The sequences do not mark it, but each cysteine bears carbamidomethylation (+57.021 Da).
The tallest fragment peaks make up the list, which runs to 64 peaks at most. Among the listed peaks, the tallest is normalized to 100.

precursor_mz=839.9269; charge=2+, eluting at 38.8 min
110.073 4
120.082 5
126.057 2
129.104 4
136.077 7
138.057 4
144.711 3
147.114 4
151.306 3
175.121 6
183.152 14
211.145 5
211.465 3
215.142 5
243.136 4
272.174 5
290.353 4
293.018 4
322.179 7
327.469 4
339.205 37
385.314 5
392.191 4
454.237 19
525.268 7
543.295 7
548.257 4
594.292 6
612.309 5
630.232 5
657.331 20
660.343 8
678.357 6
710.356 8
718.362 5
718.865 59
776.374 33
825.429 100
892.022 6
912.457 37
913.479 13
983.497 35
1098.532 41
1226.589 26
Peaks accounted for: [(175.12, "y_1 +R"), (272.17, "y_2 +P"), (543.30, "y_5 +PSS"), (657.33, "y_7 +GG"), (825.43, "y_9 +PA"), (912.46, "y_10 +S"), (983.50, "y_11 +A"), (1098.53, "y_12 +D"), (1226.59, "y_13 +Q"), (718.87, "y_15^2+ +PL"), (243.14, "b_2 +(+42.01)-SL"), (710.36, "y_8-18"), (322.18, "b_3-18"), (678.36, "b_6-18"), (215.14, "a_2"), (183.15, "int(LP-28)"), (211.15, "int(LP)"), (339.21, "int(PLQ)"), (454.24, "int(PLQD)"), (525.27, "int(PLQDA)")]
Peptide call: (+42.01)-SLPLQDASPAGGPSSPR, firm
PTMs: acetylation on the N-terminus
Chemical formula: C71H115N21O26
Theoretical neutral mass: 1677.8322 Da
Intensity explained: 75%
Protein match: Tumor necrosis factor receptor superfamily member 8 (TNFRSF8, P28908)
Neutral mass: 1677.839 Da
Order taken from the database: S1-L2, P3-L4, P9-A10, P13-S15

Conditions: The sample was sourced from Homo sapiens. Fragmentation = HCD.